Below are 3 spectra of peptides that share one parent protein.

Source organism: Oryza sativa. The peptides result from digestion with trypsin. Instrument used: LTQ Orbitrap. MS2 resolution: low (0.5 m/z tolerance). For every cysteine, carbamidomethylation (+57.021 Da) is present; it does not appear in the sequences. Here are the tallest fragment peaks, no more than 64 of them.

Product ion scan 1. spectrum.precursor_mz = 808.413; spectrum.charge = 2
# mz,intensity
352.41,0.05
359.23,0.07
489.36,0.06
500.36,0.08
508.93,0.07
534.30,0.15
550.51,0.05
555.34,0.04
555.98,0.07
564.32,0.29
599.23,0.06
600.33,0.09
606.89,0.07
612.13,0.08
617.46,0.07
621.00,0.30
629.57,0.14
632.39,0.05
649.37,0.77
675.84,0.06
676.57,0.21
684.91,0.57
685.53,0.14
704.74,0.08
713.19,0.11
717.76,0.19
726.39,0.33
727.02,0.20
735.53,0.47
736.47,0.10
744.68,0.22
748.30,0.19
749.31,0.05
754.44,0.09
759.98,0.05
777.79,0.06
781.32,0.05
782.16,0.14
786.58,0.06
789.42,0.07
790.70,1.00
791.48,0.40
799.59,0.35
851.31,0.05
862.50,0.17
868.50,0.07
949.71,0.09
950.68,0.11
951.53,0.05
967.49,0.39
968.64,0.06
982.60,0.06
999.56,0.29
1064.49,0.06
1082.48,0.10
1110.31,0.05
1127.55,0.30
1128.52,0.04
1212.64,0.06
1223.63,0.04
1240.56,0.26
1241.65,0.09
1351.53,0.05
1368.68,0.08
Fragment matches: y3-NH3 = 359.23, y4 = 489.36, b4 = 534.30, b9²⁺ = 564.32, y5-H2O = 599.23, y5-NH3 = 600.33, y5 = 617.46, b10²⁺ = 621.00, b5-NH3 = 632.39, b5 = 649.37, b11²⁺ = 684.91, b12²⁺ = 735.53, b6 = 748.30, b6 M+1 = 749.31, y6 = 754.44, p-H2O²⁺ = 799.59, y7-NH3 = 851.31, b7 = 862.50, y7 = 868.50, y8-NH3 = 950.68, y8-NH3 M+1 = 951.53, y8 = 967.49, y8 M+1 = 968.64, b8-NH3 = 982.60, b8 = 999.56, y9-H2O = 1064.49, y9 = 1082.48, b9 = 1127.55, b9 M+1 = 1128.52, a10 = 1212.64, b10-NH3 = 1223.63, b10 = 1240.56, b10 M+1 = 1241.65, b11-NH3 = 1351.53, b11 = 1368.68
Assignment: RTFEDVNHQLQTK, probability 0.99

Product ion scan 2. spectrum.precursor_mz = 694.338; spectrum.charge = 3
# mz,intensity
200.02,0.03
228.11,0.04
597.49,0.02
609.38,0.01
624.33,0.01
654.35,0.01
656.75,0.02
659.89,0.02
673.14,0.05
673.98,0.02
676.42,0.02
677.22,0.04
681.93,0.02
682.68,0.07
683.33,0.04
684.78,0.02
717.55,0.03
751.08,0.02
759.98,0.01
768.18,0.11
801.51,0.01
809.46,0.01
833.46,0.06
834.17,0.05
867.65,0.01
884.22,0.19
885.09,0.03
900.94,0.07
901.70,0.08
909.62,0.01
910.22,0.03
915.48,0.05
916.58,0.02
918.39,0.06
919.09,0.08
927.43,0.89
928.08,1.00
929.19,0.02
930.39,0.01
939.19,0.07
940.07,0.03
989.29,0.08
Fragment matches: a2 = 200.02, b2 = 228.11, y12²⁺ = 717.55, y13²⁺ = 768.18, y14²⁺ = 833.46, y15²⁺ = 884.22, y16²⁺ = 927.43
Assignment: NISTMTADEYFAKHPEVK, probability 0.99

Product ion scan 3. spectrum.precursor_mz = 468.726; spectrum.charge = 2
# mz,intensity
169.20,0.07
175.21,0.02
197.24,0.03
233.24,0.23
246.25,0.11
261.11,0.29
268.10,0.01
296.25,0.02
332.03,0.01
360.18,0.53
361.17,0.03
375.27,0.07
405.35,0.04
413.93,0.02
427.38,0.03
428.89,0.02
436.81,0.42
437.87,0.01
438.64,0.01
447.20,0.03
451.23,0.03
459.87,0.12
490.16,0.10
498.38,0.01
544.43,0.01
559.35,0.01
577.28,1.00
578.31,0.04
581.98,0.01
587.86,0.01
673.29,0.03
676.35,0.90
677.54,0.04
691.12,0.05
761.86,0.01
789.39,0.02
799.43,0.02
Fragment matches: y1 = 175.21, a2 = 233.24, y2 = 246.25, b2 = 261.11, b3 = 360.18, b3 M+1 = 361.17, y3 = 375.27, b4 = 447.20, p-H2O²⁺ = 459.87, y4 = 490.16, y5 = 577.28, y5 M+1 = 578.31, b6-H2O = 673.29, y6 = 676.35, y6 M+1 = 677.54
Assignment: M[Oxidation]LVSDEAR, probability 0.99

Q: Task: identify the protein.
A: ATP synthase subunit d, mitochondrial (Os08g0478200, Q7XXS0).

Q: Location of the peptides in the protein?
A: MLVSDEAR (28-35), RTFEDVNHQLQTK (43-55), NISTMTADEYFAKHPEVK (138-155).

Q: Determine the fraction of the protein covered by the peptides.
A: Of the 169 residues in the protein, the peptides cover 39, or 23%.